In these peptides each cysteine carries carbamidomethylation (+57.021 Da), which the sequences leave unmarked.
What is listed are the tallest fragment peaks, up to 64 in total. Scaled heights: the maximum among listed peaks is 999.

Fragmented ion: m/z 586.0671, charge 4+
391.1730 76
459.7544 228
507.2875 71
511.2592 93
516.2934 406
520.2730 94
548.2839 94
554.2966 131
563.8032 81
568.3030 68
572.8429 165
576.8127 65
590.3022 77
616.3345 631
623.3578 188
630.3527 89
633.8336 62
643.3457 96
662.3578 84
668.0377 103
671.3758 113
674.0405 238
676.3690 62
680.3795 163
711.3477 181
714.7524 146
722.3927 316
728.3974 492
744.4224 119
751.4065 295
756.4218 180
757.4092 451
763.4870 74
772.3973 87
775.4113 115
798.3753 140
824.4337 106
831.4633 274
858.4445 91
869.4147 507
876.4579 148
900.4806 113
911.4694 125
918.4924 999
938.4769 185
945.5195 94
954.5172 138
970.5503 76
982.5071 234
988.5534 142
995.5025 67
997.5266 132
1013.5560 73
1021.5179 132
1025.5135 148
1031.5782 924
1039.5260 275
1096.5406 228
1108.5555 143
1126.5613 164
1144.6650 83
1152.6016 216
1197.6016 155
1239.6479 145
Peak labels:
* 616.3345 = y5
* 744.4224 = y6 +K
* 831.4633 = y7 +S
* 918.4924 = y8 +S
* 459.7544 = y8(2+)
* 1031.5782 = y9 +I
* 516.2934 = y9(2+)
* 1144.6650 = y10 +I
* 572.8429 = y10(2+)
* 623.3578 = y11(2+) +T
* 680.3795 = y12(2+) +N
* 674.0405 = y17(3+)
* 728.3974 = y18(3+) +Y
* 757.4092 = y19(3+) +S
* 869.4147 = b7
* 982.5071 = b8 +L
* 1096.5406 = b9 +N
* 1197.6016 = b10 +T
* 900.4806 = y8-H2O
* 1013.5560 = y9-H2O
* 507.2875 = y9-H2O(2+)
* 671.3758 = y12-H2O(2+)
* 945.5195 = y16-NH3(2+)
* 590.3022 = b10-H2O(2+)
* 548.2839 = internal-LRYD
Possible identities:
#1 ASYLRYDLNTIISSKPKDEK | 0.99
Modifications: none
Formula: C104H169N27O34
Calculated mass: 2340.2325 Da
Mass error: +2.9 ppm
Share of listed intensity explained: 58%
Observed mass: 2340.239 Da
Order taken from the database: L4-D7, P16-K20

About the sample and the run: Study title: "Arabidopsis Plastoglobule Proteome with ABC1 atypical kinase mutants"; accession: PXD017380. The sample was prepared from Arabidopsis thaliana. Conditions of this sample: strain: Col-0; time: 2.5 weeks growth; medium: soil, 16 hour photoperiod. Digestion was done with trypsin. The data come from Q Exactive.